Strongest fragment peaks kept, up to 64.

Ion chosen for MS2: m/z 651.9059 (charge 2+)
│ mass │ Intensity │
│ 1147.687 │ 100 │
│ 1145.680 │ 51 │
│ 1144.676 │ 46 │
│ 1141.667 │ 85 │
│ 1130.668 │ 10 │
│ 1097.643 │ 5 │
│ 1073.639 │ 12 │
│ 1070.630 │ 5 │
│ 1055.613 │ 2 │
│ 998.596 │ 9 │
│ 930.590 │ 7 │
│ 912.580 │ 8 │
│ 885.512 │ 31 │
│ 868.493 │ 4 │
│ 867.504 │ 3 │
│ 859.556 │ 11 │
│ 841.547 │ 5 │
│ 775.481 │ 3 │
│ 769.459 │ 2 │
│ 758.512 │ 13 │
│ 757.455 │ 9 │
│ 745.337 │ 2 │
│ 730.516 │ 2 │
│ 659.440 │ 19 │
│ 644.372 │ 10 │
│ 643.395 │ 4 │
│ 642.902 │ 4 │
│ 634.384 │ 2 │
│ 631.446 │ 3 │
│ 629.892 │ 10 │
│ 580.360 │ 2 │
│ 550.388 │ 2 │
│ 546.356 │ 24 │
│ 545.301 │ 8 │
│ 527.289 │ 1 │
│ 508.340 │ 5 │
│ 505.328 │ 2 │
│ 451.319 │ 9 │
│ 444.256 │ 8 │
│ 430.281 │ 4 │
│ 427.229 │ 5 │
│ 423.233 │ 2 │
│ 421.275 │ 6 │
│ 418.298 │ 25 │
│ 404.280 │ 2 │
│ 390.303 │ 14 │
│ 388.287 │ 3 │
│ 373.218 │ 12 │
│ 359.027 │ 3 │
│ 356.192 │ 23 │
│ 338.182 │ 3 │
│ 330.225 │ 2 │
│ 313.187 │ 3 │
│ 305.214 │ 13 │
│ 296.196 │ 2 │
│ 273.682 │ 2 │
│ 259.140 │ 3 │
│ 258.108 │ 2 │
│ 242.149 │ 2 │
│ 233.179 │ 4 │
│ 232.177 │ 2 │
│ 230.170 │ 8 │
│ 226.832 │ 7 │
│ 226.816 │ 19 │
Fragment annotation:
y3	373.22
y4	444.26
y5	545.30
y6	644.37
y7	757.46
y8	885.51
b1	418.30
b2	546.36
b3	659.44
b4	758.51
b5	859.56
b6	930.59
y2-NH3	259.14
y3-NH3	356.19
y4-NH3	427.23
y5-H2O	527.29
y8-H2O	867.50
y8-NH3	868.49
b5-H2O	841.55
b6-H2O	912.58
a1	390.30
a3	631.45
a4	730.52
precursor-H2O(2+)	642.90
precursor-NH3(2+)	643.40
whole tag	305.21
Suggested sequence: [TMTpro]-IQIVTAPTR (prob. 0.99)
Modified residues: a TMTpro tag on the N-terminus; Molecular formula: C52[13C]7H104N14[15N]2O16; Mass error: -1.5 ppm; Explained intensity: 38%; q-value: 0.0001; Organism: Bdellovibrio bacteriovorus; Neutral mass: 1301.797 Da; Residues the ladder does not order: P7-R9

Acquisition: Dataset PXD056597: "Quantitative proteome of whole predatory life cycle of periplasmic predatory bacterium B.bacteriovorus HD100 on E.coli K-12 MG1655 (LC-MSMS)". Sample origin: Bdellovibrio bacteriovorus HD100. Conditions of this sample: strain: HD100 and K-12 MG1655; material: cell pellet; genotype: wild type; medium: Ca/HEPES buffer. Proteolysis was carried out with trypsin. The instrument was Orbitrap Fusion Lumos.